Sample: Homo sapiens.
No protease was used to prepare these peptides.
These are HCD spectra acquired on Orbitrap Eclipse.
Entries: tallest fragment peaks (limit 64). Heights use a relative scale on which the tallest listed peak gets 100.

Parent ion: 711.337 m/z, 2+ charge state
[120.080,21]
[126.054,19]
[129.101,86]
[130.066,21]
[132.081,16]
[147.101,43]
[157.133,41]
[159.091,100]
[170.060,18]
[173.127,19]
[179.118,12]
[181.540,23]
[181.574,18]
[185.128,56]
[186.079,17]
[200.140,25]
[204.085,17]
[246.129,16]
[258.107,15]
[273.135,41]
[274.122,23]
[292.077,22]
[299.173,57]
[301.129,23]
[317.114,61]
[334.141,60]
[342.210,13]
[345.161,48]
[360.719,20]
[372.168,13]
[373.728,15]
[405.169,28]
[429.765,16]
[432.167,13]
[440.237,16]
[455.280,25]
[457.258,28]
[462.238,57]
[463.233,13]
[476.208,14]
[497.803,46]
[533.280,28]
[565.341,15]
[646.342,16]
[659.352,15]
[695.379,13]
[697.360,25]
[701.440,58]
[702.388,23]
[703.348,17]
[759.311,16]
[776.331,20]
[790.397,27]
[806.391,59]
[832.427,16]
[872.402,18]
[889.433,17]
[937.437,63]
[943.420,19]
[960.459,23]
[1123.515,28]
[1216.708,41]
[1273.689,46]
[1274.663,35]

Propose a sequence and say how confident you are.
#1 LANWMC(+57.02)LAKWE | 99%

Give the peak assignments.
157.133 [a2], 159.091 [imm. W], 185.128 [b2], 299.173 [b3], 334.141 [y2], 345.161 [C(+57.02)LA internal], 372.168 [ANW internal], 405.169 [MC(+57.02)L internal], 462.238 [y3], 533.280 [y4], 759.311 [b6-NH3], 776.331 [b6], 806.391 [y6], 872.402 [b7-NH3], 937.437 [y7], 943.420 [b8-NH3], 960.459 [b8], 1123.515 [y8]